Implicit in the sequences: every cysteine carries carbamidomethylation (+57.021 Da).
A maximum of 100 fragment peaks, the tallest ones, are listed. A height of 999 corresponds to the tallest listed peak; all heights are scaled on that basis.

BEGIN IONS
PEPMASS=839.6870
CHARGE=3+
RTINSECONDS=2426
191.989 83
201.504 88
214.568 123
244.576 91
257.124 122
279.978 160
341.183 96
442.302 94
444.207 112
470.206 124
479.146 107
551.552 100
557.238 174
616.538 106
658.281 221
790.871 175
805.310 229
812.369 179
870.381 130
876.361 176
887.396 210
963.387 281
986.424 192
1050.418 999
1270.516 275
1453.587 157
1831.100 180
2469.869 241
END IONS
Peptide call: TACVQQQALCSGYSSAM(ox)TSCYK (90%)
Modifications: oxidation on M17
Elemental formula: C101H161N29O38S4
Mass error: -1.9 ppm
Cleavages seen: 9 of 21
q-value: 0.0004
Order taken from the database: T1-A8, L9-S11, G12-Y13, C20-K22
Fragment assignments: 257.124 QQ internal; 470.206 y3; 557.238 y4; 658.281 y5; 805.310 y6; 870.381 b8-NH3; 876.361 y7; 887.396 b8; 963.387 y8; 986.424 y9-CH4SO; 1050.418 y9; 1270.516 y11

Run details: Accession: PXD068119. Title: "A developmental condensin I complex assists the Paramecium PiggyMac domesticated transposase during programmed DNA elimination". Source organism: Paramecium tetraurelia. The peptides result from digestion with trypsin. The instrument in this experiment was timsTOF Pro 2.